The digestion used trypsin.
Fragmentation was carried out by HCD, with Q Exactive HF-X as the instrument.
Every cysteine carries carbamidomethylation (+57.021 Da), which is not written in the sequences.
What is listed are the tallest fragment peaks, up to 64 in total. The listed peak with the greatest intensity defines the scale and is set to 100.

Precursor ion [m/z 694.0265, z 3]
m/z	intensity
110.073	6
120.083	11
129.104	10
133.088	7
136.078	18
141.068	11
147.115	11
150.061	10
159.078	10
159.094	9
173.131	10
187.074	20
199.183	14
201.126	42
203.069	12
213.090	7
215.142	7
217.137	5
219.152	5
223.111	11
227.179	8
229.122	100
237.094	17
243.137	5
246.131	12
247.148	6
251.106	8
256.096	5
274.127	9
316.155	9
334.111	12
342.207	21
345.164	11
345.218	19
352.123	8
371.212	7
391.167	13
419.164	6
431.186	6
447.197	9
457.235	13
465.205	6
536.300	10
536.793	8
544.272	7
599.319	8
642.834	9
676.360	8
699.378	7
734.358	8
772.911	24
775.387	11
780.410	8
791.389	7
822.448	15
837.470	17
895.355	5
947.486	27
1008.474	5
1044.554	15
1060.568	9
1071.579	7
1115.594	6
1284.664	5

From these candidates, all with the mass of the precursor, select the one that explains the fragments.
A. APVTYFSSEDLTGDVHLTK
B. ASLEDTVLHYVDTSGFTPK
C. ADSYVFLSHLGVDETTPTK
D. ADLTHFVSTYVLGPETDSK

The answer is C, ADSYVFLSHLGVDETTPTK. The matched b and y ions number 1 for A, 3 for B, 13 for C and 3 for D.

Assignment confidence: probable
Fragment ions: {"947.49": "y9", "772.91": "y14^2", "187.07": "b2", "345.22": "y3", "136.08": "imm Y", "822.45": "y15^2", "120.08": "imm F", "147.12": "y1", "159.08": "a2", "129.10": "y1-H2O", "642.83": "y12^2", "1060.57": "y10", "599.32": "y11^2", "676.36": "y6", "699.38": "y13^2", "791.39": "y7", "465.21": "internal DSYV", "419.16": "b4-H2O", "110.07": "imm H", "256.10": "b3-H2O", "1284.66": "y12"}